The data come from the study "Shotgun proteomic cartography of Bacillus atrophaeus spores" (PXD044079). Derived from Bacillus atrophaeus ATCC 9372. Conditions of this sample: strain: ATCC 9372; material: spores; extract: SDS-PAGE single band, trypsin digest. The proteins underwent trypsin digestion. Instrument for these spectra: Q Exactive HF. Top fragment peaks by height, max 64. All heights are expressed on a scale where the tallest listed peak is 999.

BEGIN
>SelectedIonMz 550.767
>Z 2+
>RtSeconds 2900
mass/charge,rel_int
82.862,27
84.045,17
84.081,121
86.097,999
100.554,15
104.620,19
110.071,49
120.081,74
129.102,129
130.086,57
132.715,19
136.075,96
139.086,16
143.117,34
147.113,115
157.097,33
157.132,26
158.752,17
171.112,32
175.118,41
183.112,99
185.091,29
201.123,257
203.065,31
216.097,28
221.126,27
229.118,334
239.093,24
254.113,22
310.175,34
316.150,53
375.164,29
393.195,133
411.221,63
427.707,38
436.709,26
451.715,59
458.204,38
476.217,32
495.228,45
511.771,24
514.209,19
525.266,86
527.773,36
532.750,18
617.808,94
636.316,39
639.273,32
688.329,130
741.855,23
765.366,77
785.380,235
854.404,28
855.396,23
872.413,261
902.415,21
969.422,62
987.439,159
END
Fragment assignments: 147.113 y1 +K | 310.175 y2 +Y | 411.221 y3 +T | 525.266 y4 +N | 688.329 y5 +Y | 785.380 y6 +P | 393.195 y6(2+) | 872.413 y7 +S | 436.709 y7(2+) | 987.439 y8 +D | 229.118 b2 +ID | 316.150 b3 +S | 129.102 y1-18 | 130.086 y1-17 | 854.404 y7-18 | 427.707 y7-18(2+) | 969.422 y8-18 | 201.123 a2 | 157.097 internal SP-28 | 185.091 internal SP | 203.065 internal DS | 216.097 internal NT | 375.164 internal PYN | 639.273 internal PYNTY | 84.081 Imm-K-17 | 86.097 Imm-L/I | 136.075 Imm-Y
Putative peptide: IDSPYNTYK, probability 99%
Mods: none; Explained intensity: 77%; Observed mass: 1099.519 Da; Order not shown by the fragments: none